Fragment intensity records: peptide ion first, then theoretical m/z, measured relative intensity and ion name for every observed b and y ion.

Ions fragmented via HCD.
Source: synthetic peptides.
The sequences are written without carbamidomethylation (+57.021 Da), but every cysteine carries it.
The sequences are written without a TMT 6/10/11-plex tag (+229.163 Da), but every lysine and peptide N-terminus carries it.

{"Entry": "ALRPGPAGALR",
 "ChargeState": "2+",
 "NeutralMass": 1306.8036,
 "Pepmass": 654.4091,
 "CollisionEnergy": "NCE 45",
 "msms": [[175.119, 999, "y_1"], [738.426, 609, "y_8"], [301.207, 539, "b_1"], [414.291, 230, "b_2"], [570.393, 120, "b_3"], [475.293, 90, "b_8++"], [510.811, 80, "b_9++"], [1020.615, 80, "b_9"], [416.262, 70, "y_4"], [584.352, 70, "y_6"], [641.373, 70, "y_7"], [949.578, 70, "b_8"], [288.203, 50, "y_2"], [359.240, 30, "y_3"], [487.299, 30, "y_5"], [292.679, 20, "y_6++"]]}

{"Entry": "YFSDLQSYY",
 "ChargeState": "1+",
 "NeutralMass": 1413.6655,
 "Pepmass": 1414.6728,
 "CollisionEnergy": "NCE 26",
 "msms": [[742.361, 999, "b_4"], [983.504, 909, "b_6"], [1070.536, 589, "b_7"], [855.445, 549, "b_5"], [1233.599, 480, "b_8"], [540.302, 200, "b_2"], [393.234, 170, "b_1"], [627.334, 130, "b_3"], [1022.447, 20, "y_8"]]}

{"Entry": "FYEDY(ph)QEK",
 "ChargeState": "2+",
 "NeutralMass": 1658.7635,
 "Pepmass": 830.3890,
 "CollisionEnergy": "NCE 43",
 "msms": [[377.239, 999, "b_1"], [784.371, 789, "b_4"], [376.276, 739, "y_1"], [540.302, 370, "b_2"], [505.318, 340, "y_2"], [669.345, 290, "b_3"], [633.377, 150, "y_3"], [876.407, 150, "y_4"], [1027.401, 90, "b_5"], [991.434, 80, "y_5"], [1155.460, 60, "b_6"], [1284.502, 50, "b_7"], [1283.539, 40, "y_7"]]}

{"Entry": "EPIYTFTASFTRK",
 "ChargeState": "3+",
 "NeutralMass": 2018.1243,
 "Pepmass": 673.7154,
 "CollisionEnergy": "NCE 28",
 "msms": [[830.967, 999, "y_12++"], [359.213, 889, "b_1"], [376.276, 200, "y_1"], [732.413, 200, "b_4"], [569.350, 170, "b_3"], [833.461, 170, "b_5"], [725.898, 130, "y_10++"], [644.367, 100, "y_9++"], [1039.610, 90, "y_7"], [1287.726, 90, "y_9"], [938.562, 80, "y_6"], [1186.678, 70, "y_8"], [1450.789, 70, "y_10"], [782.440, 60, "y_11++"], [980.529, 60, "b_6"], [456.266, 50, "b_2"], [469.785, 50, "y_6++"], [867.525, 50, "y_5"], [593.843, 40, "y_8++"], [1081.577, 40, "b_7"], [390.750, 30, "y_4++"], [434.266, 30, "y_5++"], [780.493, 30, "y_4"], [266.692, 20, "y_2++"], [317.216, 20, "y_3++"], [520.309, 20, "y_7++"], [532.377, 20, "y_2"], [1152.614, 20, "b_8"], [1239.646, 20, "b_9"], [1487.762, 20, "b_11"], [633.424, 10, "y_3"]]}

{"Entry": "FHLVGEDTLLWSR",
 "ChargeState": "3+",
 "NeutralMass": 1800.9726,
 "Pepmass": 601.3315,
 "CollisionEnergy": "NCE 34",
 "msms": [[514.298, 999, "b_2"], [314.194, 390, "b_3++"], [1076.537, 300, "y_9"], [627.382, 260, "b_3"], [257.652, 250, "b_2++"], [561.314, 250, "y_4"], [448.230, 180, "y_3"], [775.446, 130, "y_6"], [674.398, 120, "y_5"], [890.473, 110, "y_7"], [363.729, 100, "b_4++"], [564.798, 100, "b_8++"], [377.239, 90, "b_1"], [392.239, 90, "b_5++"], [456.761, 80, "b_6++"], [262.151, 60, "y_2"], [726.450, 60, "b_4"], [1175.605, 60, "y_10"], [175.119, 50, "y_1"], [1019.516, 30, "y_8"], [621.340, 20, "b_9++"], [783.471, 20, "b_5"], [1027.541, 10, "b_7"]]}